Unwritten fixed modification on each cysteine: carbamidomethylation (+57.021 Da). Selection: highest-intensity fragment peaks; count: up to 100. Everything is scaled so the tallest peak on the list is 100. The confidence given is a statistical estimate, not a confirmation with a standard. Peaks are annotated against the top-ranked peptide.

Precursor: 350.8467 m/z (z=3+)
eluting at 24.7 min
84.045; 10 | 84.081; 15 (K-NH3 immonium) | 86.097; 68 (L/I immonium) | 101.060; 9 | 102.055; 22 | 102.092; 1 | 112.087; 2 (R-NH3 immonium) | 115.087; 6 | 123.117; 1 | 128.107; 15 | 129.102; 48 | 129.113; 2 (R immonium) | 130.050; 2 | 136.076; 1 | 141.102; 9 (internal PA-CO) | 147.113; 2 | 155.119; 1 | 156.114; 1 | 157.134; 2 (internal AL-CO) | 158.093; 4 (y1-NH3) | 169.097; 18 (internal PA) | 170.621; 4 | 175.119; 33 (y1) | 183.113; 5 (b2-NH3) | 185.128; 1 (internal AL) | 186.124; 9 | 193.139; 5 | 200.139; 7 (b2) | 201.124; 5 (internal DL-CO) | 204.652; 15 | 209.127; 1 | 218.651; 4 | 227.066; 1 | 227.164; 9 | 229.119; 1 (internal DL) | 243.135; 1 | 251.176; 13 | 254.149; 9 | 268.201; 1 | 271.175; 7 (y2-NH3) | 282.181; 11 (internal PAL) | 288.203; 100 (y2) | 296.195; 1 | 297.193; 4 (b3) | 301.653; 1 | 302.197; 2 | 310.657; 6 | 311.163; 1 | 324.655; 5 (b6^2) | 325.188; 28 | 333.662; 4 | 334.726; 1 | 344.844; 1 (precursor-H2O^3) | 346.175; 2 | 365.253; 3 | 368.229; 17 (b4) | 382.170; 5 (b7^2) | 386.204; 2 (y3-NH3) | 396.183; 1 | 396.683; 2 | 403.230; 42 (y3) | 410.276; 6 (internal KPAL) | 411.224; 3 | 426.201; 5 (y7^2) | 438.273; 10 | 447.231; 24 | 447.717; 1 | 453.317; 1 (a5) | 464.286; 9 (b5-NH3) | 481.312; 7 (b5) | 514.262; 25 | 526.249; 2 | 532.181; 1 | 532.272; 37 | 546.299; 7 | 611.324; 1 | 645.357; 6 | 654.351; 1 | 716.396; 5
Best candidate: AKPALEDLR + a calcium ion in place of two protons (+37.947 Da) (site open)
Confidence: 90%
Protein match: Apolipoprotein A-I (APOA1, P02647); Position in protein: 231-239; Neutral mass: 1049.518 Da

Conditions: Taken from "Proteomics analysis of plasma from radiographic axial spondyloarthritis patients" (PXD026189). Species sampled: Homo sapiens. Sample conditions: material: depleted plasma; treatment: adalimumab; clinical group: axial spondyloarthritis, responder. The proteins had been digested by trypsin. Analysis was carried out on Q Exactive HF.